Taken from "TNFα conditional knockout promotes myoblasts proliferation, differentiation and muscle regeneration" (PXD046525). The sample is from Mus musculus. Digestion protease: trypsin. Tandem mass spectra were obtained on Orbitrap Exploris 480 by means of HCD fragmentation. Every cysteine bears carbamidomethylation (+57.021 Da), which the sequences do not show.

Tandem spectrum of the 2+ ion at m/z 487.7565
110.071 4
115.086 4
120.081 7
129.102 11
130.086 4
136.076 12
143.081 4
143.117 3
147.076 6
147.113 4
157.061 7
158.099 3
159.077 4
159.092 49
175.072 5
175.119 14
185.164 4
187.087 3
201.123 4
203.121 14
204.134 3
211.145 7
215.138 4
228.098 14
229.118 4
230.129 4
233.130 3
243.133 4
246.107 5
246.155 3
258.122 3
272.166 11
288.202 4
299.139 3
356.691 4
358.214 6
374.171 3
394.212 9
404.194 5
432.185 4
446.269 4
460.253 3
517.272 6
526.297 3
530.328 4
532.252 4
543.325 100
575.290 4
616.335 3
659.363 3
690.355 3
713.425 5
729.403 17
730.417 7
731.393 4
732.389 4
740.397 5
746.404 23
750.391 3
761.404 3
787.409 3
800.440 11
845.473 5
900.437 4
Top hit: SSAWPGTLR
Estimated probability: 99%
Modifications: none
Explained intensity: 56%
Backbone bonds with an ion: 6 of 8
Observed mass: 973.498 Da
Specificity: one end was not made by the enzyme
Residues whose order the peaks leave open: G6-T7
Fragment assignments:
| m/z | ion |
|---|---|
| 147.076 | a2 |
| 157.061 | b2-H2O |
| 159.077 | int. SA |
| 159.092 | imm(W) |
| 175.072 | b2 |
| 175.119 | y1 |
| 215.138 | int. TL |
| 228.098 | b3-H2O |
| 230.129 | int. AW-CO |
| 246.107 | b3 |
| 258.122 | int. AW |
| 272.166 | y5 2+ |
| 288.202 | y2 |
| 356.691 | y6-NH3 2+ |
| 404.194 | a4 |
| 432.185 | b4 |
| 446.269 | y4 |
| 526.297 | y5-NH3 |
| 543.325 | y5 |
| 729.403 | y6 |
| 800.440 | y7 |